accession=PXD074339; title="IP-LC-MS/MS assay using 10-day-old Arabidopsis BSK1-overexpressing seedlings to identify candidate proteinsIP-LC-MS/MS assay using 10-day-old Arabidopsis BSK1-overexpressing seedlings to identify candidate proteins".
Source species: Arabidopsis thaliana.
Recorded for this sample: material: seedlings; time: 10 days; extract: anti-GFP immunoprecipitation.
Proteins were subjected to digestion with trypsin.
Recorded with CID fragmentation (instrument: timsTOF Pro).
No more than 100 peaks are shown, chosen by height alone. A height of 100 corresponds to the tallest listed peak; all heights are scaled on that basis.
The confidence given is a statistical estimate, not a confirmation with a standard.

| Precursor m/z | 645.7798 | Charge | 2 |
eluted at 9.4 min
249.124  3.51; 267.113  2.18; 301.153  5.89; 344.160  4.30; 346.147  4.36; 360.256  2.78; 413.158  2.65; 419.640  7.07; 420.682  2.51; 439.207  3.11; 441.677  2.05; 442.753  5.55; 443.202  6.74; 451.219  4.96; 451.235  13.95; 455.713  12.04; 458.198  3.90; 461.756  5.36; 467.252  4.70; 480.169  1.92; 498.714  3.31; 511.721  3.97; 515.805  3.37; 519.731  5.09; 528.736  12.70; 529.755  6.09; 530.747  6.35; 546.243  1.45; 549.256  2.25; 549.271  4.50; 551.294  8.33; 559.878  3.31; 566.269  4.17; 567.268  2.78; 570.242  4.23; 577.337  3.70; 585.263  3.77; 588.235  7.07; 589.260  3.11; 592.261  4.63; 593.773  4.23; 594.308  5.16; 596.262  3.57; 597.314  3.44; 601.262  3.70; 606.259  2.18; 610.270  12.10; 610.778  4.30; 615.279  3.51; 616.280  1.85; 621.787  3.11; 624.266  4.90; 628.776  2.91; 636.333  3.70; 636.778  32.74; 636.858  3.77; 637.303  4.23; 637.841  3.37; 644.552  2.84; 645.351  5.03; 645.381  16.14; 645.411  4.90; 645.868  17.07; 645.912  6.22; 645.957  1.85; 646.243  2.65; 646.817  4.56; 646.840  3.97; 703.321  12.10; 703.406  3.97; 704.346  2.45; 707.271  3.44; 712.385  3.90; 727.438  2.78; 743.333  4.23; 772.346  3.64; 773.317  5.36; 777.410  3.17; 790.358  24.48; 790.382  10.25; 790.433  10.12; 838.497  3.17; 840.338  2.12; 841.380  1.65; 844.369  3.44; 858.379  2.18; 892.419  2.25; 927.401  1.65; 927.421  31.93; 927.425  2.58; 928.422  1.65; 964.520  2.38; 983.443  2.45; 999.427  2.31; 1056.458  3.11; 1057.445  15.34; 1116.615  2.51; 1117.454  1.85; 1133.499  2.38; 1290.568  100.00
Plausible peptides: {"AYEHSHDFER": 0.99}
Formula: C56H75N17O19; Precursor error: +2.0 ppm; Share of listed intensity explained: 40%; Bond coverage: 7 of 9; Order not fixed by the main ion series: F8-R10
Assigned peaks: 346.147: b3-H2O | 451.235: y3 | 519.731: y8-H2O++ | 528.736: y8++ | 566.269: y4 | 567.268: y4 iso1 | 570.242: b5-H2O | 588.235: b5 | 601.262: y9-H2O++ | 610.270: y9++ | 636.778: p-H2O++ | 703.321: y5 | 772.346: y6-H2O | 773.317: y6-NH3 | 790.358: y6 | 840.338: b7 | 927.401: y7 | 1056.458: y8 | 1290.568: p